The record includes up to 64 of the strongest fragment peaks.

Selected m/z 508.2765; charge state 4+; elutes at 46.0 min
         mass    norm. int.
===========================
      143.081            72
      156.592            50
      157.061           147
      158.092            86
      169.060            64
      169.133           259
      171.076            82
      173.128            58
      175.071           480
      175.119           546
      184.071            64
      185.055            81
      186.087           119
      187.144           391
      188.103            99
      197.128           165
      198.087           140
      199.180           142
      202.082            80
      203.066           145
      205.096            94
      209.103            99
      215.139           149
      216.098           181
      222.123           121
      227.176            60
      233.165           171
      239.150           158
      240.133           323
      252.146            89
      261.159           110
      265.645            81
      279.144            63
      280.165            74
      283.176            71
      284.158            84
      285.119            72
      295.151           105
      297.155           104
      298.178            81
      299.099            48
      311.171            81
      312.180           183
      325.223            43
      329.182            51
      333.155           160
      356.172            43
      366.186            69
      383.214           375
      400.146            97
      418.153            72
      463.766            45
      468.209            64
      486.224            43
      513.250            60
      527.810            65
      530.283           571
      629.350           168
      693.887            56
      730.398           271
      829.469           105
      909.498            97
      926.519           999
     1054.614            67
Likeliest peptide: DSNTLLFGQKPVTVFAHR 99%
Modifications: none
Chemical formula: C92H144N26O26
Calculated monoisotopic mass: 2029.0745 Da
Explained intensity: 82%
Bond coverage: 12 of 17
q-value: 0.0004
Order taken from the database: D1-S2, N3-T4, F7-Q9
Marked peaks: 156.592 y2(2+), 158.092 y1-NH3, 169.133 int(PV-CO), 175.071 a2, 175.119 y1, 184.071 int(SN-H2O), 185.055 b2-H2O, 186.087 int(GQ), 187.144 int(TL-CO), 188.103 int(NT-CO), 197.128 int(PV), 198.087 int(NT-H2O), 199.180 int(LL-CO), 202.082 int(SN), 203.066 b2, 205.096 int(FG), 209.103 int(AH), 215.139 int(TL), 216.098 int(NT), 227.176 int(LL), 233.165 int(LF-CO), 261.159 int(LF), 265.645 y4(2+), 280.165 int(PVT-H2O), 295.151 y2-NH3, 298.178 int(PVT), 299.099 b3-H2O, 311.171 int(NTL-H2O), 312.180 y2, 325.223 int(KPV), 329.182 int(NTL), 333.155 int(FGQ), 356.172 int(FAH), 366.186 y3-NH3, 383.214 y3, 400.146 b4-H2O, 418.153 b4, 463.766 y8(2+), 527.810 y9(2+), 530.283 y4, 629.350 y5, 693.887 y12(2+), 730.398 y6, 829.469 y7, 909.498 y8-NH3, 926.519 y8, 1054.614 y9

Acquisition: Digestion of the proteins employed trypsin. Method used for fragmentation: HCD.